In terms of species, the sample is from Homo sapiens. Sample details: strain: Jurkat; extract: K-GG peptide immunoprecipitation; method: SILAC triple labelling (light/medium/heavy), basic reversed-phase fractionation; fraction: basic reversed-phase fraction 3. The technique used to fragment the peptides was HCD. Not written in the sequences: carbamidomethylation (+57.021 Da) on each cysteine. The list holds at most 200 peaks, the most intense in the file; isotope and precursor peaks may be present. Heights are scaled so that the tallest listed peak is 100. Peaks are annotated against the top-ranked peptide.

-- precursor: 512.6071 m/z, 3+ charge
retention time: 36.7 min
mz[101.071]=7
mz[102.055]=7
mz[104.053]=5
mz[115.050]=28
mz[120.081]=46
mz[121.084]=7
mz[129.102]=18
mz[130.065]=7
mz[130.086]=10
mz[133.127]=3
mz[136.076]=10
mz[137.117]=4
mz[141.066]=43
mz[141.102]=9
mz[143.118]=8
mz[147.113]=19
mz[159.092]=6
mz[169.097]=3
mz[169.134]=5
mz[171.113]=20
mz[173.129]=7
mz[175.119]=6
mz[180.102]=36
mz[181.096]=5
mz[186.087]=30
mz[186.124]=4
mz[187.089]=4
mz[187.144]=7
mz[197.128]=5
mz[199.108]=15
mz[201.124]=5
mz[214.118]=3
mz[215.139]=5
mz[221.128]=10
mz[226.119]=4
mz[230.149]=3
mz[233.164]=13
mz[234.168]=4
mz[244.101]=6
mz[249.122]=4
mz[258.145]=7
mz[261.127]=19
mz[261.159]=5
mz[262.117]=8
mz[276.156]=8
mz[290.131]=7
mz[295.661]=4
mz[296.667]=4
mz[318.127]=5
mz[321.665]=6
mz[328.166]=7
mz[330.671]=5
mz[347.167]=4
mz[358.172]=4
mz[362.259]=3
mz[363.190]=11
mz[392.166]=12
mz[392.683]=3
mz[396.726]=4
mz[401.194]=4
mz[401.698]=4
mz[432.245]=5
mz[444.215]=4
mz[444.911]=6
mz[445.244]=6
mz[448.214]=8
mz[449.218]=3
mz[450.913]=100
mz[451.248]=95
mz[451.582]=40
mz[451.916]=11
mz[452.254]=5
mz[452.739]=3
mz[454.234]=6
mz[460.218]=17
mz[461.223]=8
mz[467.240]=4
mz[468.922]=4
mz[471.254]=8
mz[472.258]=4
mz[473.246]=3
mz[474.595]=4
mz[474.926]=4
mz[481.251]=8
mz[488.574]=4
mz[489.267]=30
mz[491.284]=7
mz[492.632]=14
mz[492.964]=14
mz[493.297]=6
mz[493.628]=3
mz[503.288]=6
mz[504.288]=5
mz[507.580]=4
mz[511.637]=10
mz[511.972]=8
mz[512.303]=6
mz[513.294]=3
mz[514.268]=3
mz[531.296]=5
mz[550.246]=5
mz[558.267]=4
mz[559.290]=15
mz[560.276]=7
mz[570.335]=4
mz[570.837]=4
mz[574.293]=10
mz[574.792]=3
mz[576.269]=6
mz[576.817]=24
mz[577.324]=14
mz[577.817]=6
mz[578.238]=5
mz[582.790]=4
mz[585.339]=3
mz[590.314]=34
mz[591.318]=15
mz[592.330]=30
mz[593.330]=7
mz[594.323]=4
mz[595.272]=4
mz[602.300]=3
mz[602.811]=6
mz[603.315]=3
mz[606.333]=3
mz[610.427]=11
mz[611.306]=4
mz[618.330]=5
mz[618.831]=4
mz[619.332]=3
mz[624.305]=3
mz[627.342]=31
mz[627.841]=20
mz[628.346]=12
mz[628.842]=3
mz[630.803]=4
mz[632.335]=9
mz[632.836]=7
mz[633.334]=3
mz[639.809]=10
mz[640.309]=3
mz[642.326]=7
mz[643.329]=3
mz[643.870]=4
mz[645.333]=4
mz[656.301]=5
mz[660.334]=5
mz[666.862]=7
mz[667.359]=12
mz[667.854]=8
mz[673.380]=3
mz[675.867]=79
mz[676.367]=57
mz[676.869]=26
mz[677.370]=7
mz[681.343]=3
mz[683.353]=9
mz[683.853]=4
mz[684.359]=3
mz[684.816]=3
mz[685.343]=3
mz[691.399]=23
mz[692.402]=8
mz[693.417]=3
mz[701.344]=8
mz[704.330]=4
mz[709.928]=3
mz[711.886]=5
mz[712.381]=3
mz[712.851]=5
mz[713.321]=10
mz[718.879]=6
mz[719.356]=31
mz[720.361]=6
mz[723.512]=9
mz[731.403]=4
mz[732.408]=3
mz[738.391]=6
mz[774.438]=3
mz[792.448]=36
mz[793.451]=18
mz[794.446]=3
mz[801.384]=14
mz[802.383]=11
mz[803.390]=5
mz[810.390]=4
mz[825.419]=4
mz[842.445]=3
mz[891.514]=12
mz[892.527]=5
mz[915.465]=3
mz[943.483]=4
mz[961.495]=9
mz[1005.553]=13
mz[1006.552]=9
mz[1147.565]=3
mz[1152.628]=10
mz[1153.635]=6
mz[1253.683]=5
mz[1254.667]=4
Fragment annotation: 147.11 y1, 363.19 y3, 491.28 y4, 592.33 y5, 296.67 y5^2, 691.40 y6, 792.45 y7, 396.73 y7^2, 891.51 y8, 1005.55 y9, 503.29 y9^2, 1152.63 y10, 576.82 y10^2, 1253.68 y11, 627.34 y11^2, 675.87 y12^2, 450.91 y12^3, 474.60 y13^3, 115.05 b2, 186.09 b3, 129.10 y1-H2O, 130.09 y1-NH3, 774.44 y7-H2O, 618.33 y11-H2O^2, 666.86 y12-H2O^2, 667.36 y12-NH3^2, 226.12 int(GAP), 460.22 int(PTFN), 559.29 int(PTFNV), 660.33 int(PTFNVT), 120.08 immonium F, 121.08 immonium F M+1, 187.09 b3 M+1, 451.25 y12^3 M+1, 451.58 y12^3 M+2, 451.92 y12^3 M+3, 461.22 int(PTFN) M+1, 474.93 y13^3 M+1, 577.32 y10^2 M+1, 593.33 y5 M+1, 618.83 y11-H2O^2 M+1, 619.33 y11-H2O^2 M+2, 627.84 y11^2 M+1, 628.35 y11^2 M+2, 628.84 y11^2 M+3, 667.85 y12-NH3^2 M+1, 676.37 y12^2 M+1, 676.87 y12^2 M+2, 677.37 y12^2 M+3, 692.40 y6 M+1, 793.45 y7 M+1, 1006.55 y9 M+1, 1153.64 y10 M+1
Ranked matches:
* GGAPTFNVTVTKTDK - near certain, 99%
Mods: none
Molecular formula: C67H110N18O23
Calculated mass: 1534.7991 Da
Mass error: +0.2 ppm
Share of listed intensity explained: 50%
Taxon: Homo sapiens
Precursor neutral mass: 1534.799 Da
Residues whose order the peaks leave open: T13-D14